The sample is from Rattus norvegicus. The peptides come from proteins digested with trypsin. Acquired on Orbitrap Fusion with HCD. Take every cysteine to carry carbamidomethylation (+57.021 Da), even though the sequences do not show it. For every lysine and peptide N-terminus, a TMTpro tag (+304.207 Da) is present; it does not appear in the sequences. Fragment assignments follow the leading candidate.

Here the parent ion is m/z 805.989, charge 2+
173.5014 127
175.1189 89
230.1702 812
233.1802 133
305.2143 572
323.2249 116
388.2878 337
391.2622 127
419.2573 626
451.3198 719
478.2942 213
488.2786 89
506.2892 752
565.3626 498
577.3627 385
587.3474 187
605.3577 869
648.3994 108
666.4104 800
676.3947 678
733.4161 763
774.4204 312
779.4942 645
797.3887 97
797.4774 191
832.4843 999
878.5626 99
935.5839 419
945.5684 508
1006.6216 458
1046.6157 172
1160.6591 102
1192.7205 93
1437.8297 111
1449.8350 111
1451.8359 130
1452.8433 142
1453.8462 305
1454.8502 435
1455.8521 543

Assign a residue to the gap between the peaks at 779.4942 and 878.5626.
Measured gap 99.0684 versus residue mass 99.0684: a match to valine (V).

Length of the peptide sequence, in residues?
A total of 10 residues.

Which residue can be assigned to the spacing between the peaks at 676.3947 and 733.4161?
Delta = 57.0214; match: glycine (G) (residue mass 57.0215).

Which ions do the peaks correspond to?
451.32,y1 +K
565.36,y2 +N
666.41,y3 +T
779.49,y4 +L
878.56,y5 +V
935.58,y6 +G
1006.62,y7 +A
1192.72,y9 +SV
419.26,b1 +N
506.29,b2 +S
605.36,b3 +V
676.39,b4 +A
733.42,b5 +G
832.48,b6 +V
945.57,b7 +L
1046.62,b8 +T
1160.66,b9 +N
648.40,y3-H2O
488.28,b2-H2O
587.35,b3-H2O
391.26,a1
478.29,a2
577.36,a3
797.48,precursor-NH3 2+
305.21,whole tag

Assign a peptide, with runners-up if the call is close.
NSVAGVLTNK (prob. 0.99)

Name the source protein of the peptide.
Zinc finger C2HC domain-containing protein 1A (Zc2hc1a, A0A8I6AU51), residues 312 to 321.